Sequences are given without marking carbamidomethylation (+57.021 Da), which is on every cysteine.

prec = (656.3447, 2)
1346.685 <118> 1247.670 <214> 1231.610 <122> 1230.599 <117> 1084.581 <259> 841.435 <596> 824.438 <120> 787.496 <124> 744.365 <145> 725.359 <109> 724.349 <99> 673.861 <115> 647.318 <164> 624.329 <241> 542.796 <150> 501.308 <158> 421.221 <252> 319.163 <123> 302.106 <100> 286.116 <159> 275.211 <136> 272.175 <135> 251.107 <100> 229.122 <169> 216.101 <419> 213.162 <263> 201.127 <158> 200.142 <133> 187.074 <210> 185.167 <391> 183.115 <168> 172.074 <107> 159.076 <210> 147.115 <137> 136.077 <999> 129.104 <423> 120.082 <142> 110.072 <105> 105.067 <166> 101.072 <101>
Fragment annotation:
- y1 +K, 147.12
- y5, 647.32
- y6 +P, 744.37
- y7 +P, 841.44
- y7++, 421.22
- b2 +LV, 213.16
- y1-H2O, 129.10
- a2, 185.17
- imm. Q, 101.07
Peptide: LVEEPPADQWK
Posterior probability: 0.99
PTMs: none | Calculated mass: 1310.6507 Da | Error: +18.4 ppm | Matched intensity: 30% | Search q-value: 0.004 | Protein's organism: Homo sapiens | Measured neutral mass: 1310.675 Da | Termini: one end was not made by the enzyme | Residues whose order the peaks leave open: L1-V2, A7-W10

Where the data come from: Source species: Homo sapiens. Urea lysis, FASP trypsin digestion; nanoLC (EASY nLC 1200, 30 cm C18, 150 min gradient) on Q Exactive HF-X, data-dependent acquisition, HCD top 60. Sample details: strain: HK-2; material: cells. The sample was digested using trypsin. The peptide ions were fragmented by HCD.